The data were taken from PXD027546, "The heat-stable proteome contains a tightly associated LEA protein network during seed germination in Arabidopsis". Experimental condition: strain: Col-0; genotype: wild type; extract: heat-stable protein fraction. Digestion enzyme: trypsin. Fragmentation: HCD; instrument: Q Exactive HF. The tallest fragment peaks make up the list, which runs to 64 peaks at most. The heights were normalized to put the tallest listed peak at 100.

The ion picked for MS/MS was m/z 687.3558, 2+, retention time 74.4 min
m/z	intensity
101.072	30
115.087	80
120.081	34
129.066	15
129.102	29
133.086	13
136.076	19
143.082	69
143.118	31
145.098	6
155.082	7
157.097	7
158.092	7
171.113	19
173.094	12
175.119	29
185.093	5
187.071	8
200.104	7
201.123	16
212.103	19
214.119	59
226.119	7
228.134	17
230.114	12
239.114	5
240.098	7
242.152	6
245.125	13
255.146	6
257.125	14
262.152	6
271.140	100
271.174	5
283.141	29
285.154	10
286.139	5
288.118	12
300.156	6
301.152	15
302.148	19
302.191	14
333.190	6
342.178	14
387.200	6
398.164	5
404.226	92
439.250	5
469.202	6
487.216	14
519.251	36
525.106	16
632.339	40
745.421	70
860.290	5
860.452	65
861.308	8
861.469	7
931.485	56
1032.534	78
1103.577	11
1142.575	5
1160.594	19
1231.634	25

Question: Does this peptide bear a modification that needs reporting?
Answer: Yes, carbamylation on the N-terminus.

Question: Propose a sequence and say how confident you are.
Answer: [Carbamyl]-VAGATADILDAASR
Match confidence: fairly high
Next best: none found

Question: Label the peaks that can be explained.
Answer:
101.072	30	int AG-CO
115.087	80	a1
120.081	34	unknown
129.066	15	int AG
129.102	29	unknown
133.086	13	unknown
136.076	19	unknown
143.082	69	b1
143.118	31	unknown
145.098	6	int AT-CO
155.082	7	int AT-H2O
157.097	7	unknown
158.092	7	y1-NH3
171.113	19	unknown
173.094	12	int AT
175.119	29	y1
185.093	5	unknown
187.071	8	int AD
200.104	7	int AGA
201.123	16	unknown
212.103	19	int GAT-H2O
214.119	59	b2
226.119	7	unknown
228.134	17	unknown
230.114	12	int GAT
239.114	5	unknown
240.098	7	unknown
242.152	6	unknown
245.125	13	y2-NH3
255.146	6	unknown
257.125	14	unknown
262.152	6	y2
271.140	100	b3
271.174	5	unknown
283.141	29	unknown
285.154	10	unknown
286.139	5	unknown
288.118	12	int TAD
300.156	6	int ADI
301.152	15	int AGAT
302.148	19	unknown
302.191	14	unknown
333.190	6	y3
342.178	14	b4
387.200	6	y4-NH3
398.164	5	unknown
404.226	92	y4
439.250	5	unknown
469.202	6	unknown
487.216	14	unknown
519.251	36	y5
525.106	16	unknown
632.339	40	y6
745.421	70	y7
860.290	5	unknown
860.452	65	y8
861.308	8	unknown
861.469	7	unknown
931.485	56	y9
1032.534	78	y10
1103.577	11	y11
1142.575	5	y12-H2O
1160.594	19	y12
1231.634	25	y13

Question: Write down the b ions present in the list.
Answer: b1, b2, b3 and b4.

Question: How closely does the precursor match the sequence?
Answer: The deviation from the calculated m/z of 687.3546 is +1.7 ppm.